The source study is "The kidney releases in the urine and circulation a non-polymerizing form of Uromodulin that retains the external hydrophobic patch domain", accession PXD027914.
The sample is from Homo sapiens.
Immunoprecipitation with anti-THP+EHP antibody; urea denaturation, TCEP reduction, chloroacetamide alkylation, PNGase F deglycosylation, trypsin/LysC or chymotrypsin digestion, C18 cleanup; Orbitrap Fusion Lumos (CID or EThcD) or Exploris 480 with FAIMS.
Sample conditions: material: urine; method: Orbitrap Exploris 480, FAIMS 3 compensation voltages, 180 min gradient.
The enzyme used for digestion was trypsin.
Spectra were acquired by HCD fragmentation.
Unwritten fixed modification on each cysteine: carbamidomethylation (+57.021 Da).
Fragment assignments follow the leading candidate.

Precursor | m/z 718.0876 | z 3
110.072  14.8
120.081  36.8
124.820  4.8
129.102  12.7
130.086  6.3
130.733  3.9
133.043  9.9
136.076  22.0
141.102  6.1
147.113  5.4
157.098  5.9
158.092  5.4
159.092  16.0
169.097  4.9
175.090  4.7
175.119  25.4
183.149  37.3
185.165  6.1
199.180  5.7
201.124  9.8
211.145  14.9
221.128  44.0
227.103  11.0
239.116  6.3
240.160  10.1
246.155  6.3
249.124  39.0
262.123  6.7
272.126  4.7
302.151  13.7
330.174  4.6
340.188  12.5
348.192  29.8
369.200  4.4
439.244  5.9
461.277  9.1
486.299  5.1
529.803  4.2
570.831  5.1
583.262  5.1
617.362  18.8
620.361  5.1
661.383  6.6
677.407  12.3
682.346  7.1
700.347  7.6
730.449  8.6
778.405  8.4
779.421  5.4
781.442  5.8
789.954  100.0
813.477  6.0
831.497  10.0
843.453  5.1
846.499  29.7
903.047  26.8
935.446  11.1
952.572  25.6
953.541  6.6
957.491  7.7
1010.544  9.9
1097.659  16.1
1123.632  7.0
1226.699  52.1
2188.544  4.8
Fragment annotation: 120.081 (Imm-F), 158.092 (y1-NH3), 175.119 (y1), 183.149 (IP-CO internal), 211.145 (IP internal), 221.128 (a2), 227.103 (PE internal), 249.124 (b2), 340.188 (IPE internal), 348.192 (b3), 461.277 (b4), 570.831 (y10^2), 620.361 (y11^2), 781.442 (y14-NH3^2), 789.954 (y14^2), 846.499 (y15^2), 903.047 (y16^2), 952.572 (y17^2), 1010.544 (y9-NH3), 1123.632 (y10-NH3)
Call: TFVIIPELVLPNREVASVR
Posterior probability: 0.90
Chemical formula: C99H166N26O27; Backbone bonds with an ion: 7 of 18; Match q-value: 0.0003; Taxon: Homo sapiens; Order not shown by the fragments: T1-F2, P6-L8, L10-V18